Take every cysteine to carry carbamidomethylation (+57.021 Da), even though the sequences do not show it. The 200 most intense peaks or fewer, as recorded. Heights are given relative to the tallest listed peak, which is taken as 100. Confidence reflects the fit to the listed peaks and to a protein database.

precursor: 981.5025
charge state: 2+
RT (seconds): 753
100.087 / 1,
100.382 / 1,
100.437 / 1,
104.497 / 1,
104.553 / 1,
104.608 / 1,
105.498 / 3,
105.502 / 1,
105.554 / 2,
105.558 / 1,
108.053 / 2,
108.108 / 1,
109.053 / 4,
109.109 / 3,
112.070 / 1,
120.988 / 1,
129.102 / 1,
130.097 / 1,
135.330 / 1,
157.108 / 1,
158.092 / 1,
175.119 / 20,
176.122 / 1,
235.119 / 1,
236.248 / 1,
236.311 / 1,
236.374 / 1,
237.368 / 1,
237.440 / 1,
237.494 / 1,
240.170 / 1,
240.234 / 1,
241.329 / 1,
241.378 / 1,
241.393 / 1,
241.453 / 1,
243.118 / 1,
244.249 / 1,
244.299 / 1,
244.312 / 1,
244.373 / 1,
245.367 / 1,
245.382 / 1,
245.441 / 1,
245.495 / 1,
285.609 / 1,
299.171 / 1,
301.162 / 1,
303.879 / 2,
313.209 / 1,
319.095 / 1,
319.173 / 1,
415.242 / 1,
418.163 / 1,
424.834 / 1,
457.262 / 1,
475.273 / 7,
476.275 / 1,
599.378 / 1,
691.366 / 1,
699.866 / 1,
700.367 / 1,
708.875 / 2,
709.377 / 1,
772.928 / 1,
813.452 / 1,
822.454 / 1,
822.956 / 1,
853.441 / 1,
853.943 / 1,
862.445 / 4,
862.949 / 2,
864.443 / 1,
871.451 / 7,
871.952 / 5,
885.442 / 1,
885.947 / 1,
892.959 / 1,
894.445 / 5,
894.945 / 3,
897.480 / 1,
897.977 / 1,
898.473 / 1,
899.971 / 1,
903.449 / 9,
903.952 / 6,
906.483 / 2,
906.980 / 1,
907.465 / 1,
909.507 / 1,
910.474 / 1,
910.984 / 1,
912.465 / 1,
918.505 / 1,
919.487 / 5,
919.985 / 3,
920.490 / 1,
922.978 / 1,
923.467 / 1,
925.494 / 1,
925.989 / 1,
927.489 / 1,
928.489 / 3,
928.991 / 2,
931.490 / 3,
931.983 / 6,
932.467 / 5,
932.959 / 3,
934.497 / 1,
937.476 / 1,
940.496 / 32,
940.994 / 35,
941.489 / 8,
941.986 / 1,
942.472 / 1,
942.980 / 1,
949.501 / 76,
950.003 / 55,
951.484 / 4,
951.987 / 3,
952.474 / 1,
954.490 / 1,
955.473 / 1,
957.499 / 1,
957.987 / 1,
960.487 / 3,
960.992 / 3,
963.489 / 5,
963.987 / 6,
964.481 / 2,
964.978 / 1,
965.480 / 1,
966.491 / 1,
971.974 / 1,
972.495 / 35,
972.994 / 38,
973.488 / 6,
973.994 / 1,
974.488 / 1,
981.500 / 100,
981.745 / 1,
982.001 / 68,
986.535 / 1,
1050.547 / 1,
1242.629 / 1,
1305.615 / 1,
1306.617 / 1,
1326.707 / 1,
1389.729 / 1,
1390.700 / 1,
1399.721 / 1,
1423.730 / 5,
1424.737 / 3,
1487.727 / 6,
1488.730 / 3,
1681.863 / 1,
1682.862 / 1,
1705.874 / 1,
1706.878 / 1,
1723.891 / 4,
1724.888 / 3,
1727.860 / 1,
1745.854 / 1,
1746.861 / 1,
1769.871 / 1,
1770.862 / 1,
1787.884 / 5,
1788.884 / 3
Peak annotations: 175.119 y1, 475.273 y4, 912.465 y8, 708.875 y13++, 772.928 y14++, 822.454 y15++, 319.095 b2, 418.163 b3, 894.445 b8, 1050.547 b9, 1487.727 b13, 1787.884 b16, 157.108 y1-H2O, 158.092 y1-NH3, 313.209 y2-H2O, 457.262 y4-H2O, 1399.721 y13-NH3, 699.866 y13-H2O++, 700.367 y13-NH3++, 813.452 y15-H2O++, 986.535 b9-CH4SO, 1423.730 b13-CH4SO, 1723.891 b16-CH4SO, 1769.871 b16-H2O, 885.442 b16-H2O++, 949.501 p-CH4SO++, 972.495 p-H2O++, 981.500 p++, 301.162 int(SGR), 176.122 y1 M+1, 476.275 y4 M+1, 709.377 y13++ M+1, 822.956 y15++ M+1, 885.947 b16-H2O++ M+1, 950.003 p-CH4SO++ M+1, 972.994 p-H2O++ M+1, 973.488 p-H2O++ M+2, 973.994 p-H2O++ M+3, 982.001 p++ M+1, 1424.737 b13-CH4SO M+1, 1488.730 b13 M+1, 1724.888 b16-CH4SO M+1, 1770.862 b16-H2O M+1, 1788.884 b16 M+1
Match: (+42.01)-M(+15.99)EVKPPPGRPQPDSGRR
Confidence in the match: good
PTMs: acetylation on the N-terminus and oxidation on M1; Elemental formula: C82H136N28O26S; Share of listed intensity explained: 67%; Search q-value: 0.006; From protein: Heterogeneous nuclear ribonucleoprotein A3 (HNRNPA3, P51991); Protein positions: 1-17; Protein's organism: Homo sapiens; Precursor neutral mass: 1960.990 Da

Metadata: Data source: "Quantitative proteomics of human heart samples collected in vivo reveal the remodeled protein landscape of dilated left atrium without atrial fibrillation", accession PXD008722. Source species: Homo sapiens. Experimental condition: material: right atrium biopsy; clinical group: mitral valve regurgitation; fraction: 8. Protein cleavage by trypsin. Recorded with HCD fragmentation (instrument: Q Exactive).